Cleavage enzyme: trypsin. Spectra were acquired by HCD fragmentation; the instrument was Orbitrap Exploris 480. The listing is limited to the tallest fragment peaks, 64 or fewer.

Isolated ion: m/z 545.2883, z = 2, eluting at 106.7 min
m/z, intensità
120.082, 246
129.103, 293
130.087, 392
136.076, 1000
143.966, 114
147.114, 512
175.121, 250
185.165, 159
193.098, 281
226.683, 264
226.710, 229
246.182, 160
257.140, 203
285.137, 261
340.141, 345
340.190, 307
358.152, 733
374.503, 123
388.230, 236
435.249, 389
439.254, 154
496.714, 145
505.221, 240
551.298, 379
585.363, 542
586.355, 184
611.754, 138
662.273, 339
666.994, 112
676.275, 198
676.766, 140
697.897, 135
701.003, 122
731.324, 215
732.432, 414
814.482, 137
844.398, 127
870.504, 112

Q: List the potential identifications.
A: GYHFPELVK
Est. probability: 99%
Could also be: n/a

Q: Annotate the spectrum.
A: {"136.076": "Imm-Y", "358.152": "b3", "585.363": "y5", "147.114": "y1", "732.432": "y6", "130.087": "y1-NH3", "435.249": "y7²⁺", "340.141": "b3-H2O", "340.190": "PEL internal", "129.103": "y1-H2O", "193.098": "a2", "285.137": "HF internal", "120.082": "Imm-F", "505.221": "b4", "731.324": "b6", "257.140": "HF-CO internal", "246.182": "y2", "439.254": "PELV internal", "844.398": "b7"}

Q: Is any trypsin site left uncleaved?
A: No.

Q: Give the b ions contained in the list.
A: b3, b4, b6 and b7.